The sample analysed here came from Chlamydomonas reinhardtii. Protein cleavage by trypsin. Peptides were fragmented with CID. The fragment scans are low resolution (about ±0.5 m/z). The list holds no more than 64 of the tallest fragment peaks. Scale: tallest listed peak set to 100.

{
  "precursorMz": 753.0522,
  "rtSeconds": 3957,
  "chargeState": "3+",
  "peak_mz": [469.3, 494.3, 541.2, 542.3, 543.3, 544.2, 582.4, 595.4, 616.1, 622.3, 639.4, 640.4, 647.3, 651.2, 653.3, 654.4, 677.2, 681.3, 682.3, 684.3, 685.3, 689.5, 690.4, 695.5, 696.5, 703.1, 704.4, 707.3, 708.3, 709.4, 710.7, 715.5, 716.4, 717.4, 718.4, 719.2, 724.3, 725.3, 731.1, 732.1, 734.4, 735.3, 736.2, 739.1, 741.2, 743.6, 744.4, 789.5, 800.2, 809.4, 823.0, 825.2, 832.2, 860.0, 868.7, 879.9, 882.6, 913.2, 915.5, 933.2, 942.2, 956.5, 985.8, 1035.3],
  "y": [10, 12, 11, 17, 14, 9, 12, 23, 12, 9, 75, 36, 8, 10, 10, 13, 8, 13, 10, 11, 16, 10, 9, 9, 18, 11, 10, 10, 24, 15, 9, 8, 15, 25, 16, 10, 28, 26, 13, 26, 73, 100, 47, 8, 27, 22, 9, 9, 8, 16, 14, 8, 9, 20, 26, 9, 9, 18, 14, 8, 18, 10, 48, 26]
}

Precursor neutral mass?
The m/z less the proton mass (1.00728), all multiplied by 3, is 2256.135 Da.

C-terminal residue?
Arginine, symbol R.

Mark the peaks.
- 595.4: y5
- 708.3: y6 +L
- 809.4: y7 +T
- 956.5: y8 +F
- 704.4: y12++
- 789.5: y14++ +GL
- 825.2: y15++ +A
- 868.7: y16++ +S
- 942.2: y17++ +F
- 985.8: y18++ +S
- 1035.3: y19++ +V
- 882.6: b17++
- 494.3: y4 or b10++

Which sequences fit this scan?
1. STVSFSAGLHGWAFTLTTFAR (prob. 0.99)

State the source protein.
Elongation factor Tu, chloroplastic (CHLRE_12g516200v5, A8JHX9), residues 207 to 227.